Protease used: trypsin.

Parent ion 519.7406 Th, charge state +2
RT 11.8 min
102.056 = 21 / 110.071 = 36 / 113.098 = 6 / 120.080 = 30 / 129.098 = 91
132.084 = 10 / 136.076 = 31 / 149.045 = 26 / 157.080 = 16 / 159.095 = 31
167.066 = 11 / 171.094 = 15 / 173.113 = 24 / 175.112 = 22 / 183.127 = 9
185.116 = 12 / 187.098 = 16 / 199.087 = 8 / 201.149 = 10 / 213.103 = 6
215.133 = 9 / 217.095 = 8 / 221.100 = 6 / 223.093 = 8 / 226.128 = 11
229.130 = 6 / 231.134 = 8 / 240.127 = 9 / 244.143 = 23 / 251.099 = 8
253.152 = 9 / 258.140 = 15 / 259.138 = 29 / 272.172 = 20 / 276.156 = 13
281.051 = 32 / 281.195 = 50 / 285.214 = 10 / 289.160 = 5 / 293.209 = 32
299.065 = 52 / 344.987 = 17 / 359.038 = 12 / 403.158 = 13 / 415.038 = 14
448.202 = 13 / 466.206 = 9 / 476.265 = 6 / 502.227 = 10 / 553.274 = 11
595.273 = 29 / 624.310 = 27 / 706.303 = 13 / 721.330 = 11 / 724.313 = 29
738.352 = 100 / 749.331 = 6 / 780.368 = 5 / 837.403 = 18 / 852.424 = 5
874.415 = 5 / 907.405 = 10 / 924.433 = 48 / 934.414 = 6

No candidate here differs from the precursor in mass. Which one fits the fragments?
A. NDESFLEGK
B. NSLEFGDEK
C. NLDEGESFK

Answer B: NSLEFGDEK. Matching b and y ions: 2 for A, 6 for B and 1 for C.

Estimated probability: 99%
Labelled peaks: imm E at 102.056, imm F at 120.080, y2 at 276.156, y4 at 448.202, y5 at 595.273, y6-H2O at 706.303, y6 at 724.313, y7 at 837.403, y8-NH3 at 907.405, y8 at 924.433